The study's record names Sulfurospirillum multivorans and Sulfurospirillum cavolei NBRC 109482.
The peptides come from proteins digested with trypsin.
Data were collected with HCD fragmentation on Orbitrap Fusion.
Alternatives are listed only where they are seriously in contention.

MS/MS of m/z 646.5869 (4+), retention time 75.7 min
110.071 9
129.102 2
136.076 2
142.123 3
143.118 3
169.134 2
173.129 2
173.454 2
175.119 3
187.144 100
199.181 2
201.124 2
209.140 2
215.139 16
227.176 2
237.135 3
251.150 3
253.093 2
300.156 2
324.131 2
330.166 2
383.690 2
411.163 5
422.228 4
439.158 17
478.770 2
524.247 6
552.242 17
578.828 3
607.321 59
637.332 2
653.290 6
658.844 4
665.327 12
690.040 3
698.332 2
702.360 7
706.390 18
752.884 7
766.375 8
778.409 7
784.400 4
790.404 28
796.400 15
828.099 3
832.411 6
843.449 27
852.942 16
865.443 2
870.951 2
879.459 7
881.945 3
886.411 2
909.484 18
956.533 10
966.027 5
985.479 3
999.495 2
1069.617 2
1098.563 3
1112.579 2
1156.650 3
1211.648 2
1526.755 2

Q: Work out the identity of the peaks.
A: 110.071 imm H | 173.129 int. LS-CO | 175.119 y1 | 187.144 a2 | 199.181 int. II-CO | 201.124 int. LS | 209.140 int. HV-CO | 215.139 b2 | 227.176 int. II | 237.135 int. HV | 251.150 int. HI | 253.093 int. DH | 300.156 int. IDA | 324.131 int. ADH | 330.166 b3 | 383.690 b7²⁺ | 422.228 y7²⁺ | 439.158 int. DADH | 478.770 y8²⁺ | 578.828 y10²⁺ | 607.321 y5 | 653.290 b6 | 658.844 y11²⁺ | 690.040 y18³⁺ | 702.360 y12²⁺ | 706.390 y6 | 752.884 y13²⁺ | 766.375 b7 | 790.404 y21³⁺ | 796.400 y14²⁺ | 828.099 y22³⁺ | 843.449 y7 | 852.942 y15²⁺ | 870.951 b16²⁺ | 879.459 b8 | 909.484 y16²⁺ | 956.533 y8 | 966.027 y17²⁺ | 1069.617 y9 | 1156.650 y10

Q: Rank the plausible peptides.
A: {"TIDADHIILSTSC(cam)SLLHVPFSTR": "99%"}

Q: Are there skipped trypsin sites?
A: It has none.